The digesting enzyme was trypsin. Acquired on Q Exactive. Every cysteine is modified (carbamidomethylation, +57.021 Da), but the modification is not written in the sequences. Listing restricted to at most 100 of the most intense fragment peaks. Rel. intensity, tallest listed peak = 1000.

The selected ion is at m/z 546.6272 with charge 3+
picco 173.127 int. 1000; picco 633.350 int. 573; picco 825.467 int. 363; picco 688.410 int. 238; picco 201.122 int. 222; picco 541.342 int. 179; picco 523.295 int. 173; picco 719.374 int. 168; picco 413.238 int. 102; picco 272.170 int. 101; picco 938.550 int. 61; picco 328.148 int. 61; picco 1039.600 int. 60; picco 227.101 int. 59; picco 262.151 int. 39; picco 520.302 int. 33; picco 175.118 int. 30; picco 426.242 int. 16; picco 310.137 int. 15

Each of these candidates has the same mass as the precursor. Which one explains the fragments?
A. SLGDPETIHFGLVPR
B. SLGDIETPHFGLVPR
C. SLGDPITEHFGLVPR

A fits best. Series b and y, matched ions: 12 for A, 9 for B and 9 for C.

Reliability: 0.99
Peak annotations: a2 173.13 | y11^2 633.35 | y7 825.47 | y6 688.41 | b2 201.12 | y5 541.34 | y13^2 719.37 | y7^2 413.24 | y2 272.17 | y8 938.55 | int(PET) 328.15 | y9 1039.60 | int(PE) 227.10 | y9^2 520.30 | y1 175.12 | int(PET-18) 310.14